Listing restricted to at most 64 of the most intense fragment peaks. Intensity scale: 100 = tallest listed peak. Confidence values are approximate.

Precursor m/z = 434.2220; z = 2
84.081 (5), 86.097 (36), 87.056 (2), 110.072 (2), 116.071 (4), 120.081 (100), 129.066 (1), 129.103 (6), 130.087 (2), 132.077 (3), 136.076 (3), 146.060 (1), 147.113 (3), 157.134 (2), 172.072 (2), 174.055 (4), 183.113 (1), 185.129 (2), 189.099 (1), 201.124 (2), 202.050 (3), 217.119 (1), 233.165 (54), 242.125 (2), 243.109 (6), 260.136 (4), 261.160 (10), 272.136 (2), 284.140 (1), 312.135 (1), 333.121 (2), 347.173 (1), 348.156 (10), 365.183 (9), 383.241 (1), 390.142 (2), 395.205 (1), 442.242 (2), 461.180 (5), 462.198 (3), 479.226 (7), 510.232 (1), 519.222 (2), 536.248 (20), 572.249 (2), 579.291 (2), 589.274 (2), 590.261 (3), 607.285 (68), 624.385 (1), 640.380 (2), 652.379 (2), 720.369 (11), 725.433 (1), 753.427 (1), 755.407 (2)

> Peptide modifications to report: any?
Yes. Present: oxidation on M4 and deamidation on N6.

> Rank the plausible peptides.
FIAM(+15.99)RN(+0.98)V
Estimated confidence: confident
Other candidates: n/a

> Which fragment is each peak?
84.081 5 none
86.097 36 immonium L/I
87.056 2 none
110.072 2 none
116.071 4 none
120.081 100 immonium F
129.066 1 none
129.103 6 none
130.087 2 none
132.077 3 none
136.076 3 none
146.060 1 none
147.113 3 none
157.134 2 int. IA-CO
172.072 2 none
174.055 4 none
183.113 1 none
185.129 2 int. IA
189.099 1 none
201.124 2 none
202.050 3 none
217.119 1 none
233.165 54 a2
242.125 2 none
243.109 6 none
260.136 4 none
261.160 10 b2
272.136 2 int. RN(+0.98)
284.140 1 none
312.135 1 none
333.121 2 none
347.173 1 none
348.156 10 none
365.183 9 none
383.241 1 none
390.142 2 none
395.205 1 none
442.242 2 none
461.180 5 none
462.198 3 none
479.226 7 b4
510.232 1 none
519.222 2 y4-NH3
536.248 20 y4
572.249 2 none
579.291 2 none
589.274 2 none
590.261 3 y5-NH3
607.285 68 y5
624.385 1 none
640.380 2 none
652.379 2 none
720.369 11 y6
725.433 1 none
753.427 1 none
755.407 2 none

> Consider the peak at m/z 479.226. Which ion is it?
The peak at m/z 479.226 is b4: the first 4 residues (FIAM), charge 1+.

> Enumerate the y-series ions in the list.
y4, y5 and y6.